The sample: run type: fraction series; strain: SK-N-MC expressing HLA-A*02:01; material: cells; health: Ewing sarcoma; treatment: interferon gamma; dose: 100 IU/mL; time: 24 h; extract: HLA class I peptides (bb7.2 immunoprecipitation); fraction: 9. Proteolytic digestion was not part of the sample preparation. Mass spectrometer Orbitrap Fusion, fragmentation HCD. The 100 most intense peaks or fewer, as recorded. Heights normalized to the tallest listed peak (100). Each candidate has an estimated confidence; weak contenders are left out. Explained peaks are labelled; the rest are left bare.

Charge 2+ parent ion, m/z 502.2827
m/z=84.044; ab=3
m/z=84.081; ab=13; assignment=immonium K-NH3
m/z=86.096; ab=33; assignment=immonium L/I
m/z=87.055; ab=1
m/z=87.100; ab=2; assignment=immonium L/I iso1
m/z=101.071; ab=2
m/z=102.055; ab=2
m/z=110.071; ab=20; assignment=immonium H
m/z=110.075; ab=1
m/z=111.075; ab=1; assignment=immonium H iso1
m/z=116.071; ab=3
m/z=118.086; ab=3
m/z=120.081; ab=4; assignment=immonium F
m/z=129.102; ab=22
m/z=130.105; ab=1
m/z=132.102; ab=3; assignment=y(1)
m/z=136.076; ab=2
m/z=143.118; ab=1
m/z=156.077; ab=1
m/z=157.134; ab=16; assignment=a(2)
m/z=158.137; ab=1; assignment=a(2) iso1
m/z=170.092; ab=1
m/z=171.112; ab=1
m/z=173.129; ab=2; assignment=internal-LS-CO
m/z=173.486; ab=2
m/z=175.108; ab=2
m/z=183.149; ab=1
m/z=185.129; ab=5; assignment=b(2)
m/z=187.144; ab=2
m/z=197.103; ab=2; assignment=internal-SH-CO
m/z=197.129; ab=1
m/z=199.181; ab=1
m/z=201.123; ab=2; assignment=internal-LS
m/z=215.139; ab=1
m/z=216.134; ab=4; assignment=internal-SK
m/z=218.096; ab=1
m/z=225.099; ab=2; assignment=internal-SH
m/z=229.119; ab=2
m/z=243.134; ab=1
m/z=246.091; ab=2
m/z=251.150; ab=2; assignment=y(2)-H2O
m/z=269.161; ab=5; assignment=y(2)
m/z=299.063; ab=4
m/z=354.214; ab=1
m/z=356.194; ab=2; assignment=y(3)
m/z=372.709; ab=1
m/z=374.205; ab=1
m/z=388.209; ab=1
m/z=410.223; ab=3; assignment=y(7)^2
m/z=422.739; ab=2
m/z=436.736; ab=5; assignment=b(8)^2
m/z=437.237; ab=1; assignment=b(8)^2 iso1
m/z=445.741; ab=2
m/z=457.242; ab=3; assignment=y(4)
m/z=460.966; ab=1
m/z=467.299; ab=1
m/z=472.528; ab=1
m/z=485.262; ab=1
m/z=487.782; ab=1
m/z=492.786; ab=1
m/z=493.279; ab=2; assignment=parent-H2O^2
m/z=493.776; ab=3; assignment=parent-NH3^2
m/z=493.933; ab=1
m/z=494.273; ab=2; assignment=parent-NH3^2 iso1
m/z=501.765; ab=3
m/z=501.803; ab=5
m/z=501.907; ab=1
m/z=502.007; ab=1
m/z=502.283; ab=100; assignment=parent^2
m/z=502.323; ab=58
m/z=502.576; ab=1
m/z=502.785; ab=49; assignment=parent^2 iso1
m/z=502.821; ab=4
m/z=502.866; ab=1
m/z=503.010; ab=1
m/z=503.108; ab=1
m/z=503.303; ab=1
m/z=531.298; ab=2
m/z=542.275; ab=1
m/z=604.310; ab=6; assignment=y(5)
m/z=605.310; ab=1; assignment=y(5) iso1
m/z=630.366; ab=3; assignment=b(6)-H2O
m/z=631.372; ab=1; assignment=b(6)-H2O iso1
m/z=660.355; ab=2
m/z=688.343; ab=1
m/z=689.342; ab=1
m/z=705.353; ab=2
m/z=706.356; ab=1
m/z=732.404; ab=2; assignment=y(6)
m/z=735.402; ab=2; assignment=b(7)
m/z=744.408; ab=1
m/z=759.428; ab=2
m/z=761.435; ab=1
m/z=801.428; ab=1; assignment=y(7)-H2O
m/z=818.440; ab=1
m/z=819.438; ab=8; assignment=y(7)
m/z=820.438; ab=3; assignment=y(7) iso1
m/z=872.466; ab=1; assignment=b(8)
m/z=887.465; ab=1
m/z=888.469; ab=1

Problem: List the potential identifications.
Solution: ALSKFTSHL
Match probability: 0.99
Runners-up: none